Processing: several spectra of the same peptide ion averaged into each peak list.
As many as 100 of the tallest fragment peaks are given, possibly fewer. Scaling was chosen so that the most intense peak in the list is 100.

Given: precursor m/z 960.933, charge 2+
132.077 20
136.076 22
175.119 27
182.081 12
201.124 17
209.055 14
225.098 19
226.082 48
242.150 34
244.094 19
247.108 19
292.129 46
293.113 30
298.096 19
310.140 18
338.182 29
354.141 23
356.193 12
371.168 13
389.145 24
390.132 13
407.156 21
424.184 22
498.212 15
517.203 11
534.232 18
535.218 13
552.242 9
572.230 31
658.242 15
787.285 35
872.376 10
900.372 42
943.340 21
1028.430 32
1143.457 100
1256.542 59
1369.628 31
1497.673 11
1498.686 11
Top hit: TVHC[Carbamidomethyl]C[Carbamidomethyl]ELQDILQNQY, 0.99
Calculated mass: 1919.8506 Da | Matched intensity: 76% | Bond coverage: 13 of 14 | Protein match: Hydrogenase-2 large chain (hybC, P0ACE0) | Organism: Escherichia coli
Fragment matches: y1 182.081; y2 310.140; y3 424.184; y4 552.242; b2 201.124; b3 338.182; b4 498.212; b5 658.242; b6 787.285; b7 900.372; b8 1028.430; b9 1143.457; b9^2 572.230; b10 1256.542; b11 1369.628; b12 1497.673; y2-H2O 292.129; y2-NH3 293.113; y3-NH3 407.156; y4-H2O 534.232; y4-NH3 535.218; a7 872.376; int(LQ) 242.150; int(QD) 244.094; int(HC[Carbamidomethyl]) 298.096; int(LQN) 356.193; int(QNQ) 371.168; imm. Y 136.076; b12 isotope 1498.686

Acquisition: The material is from Escherichia coli. Fragmentation was done with HCD.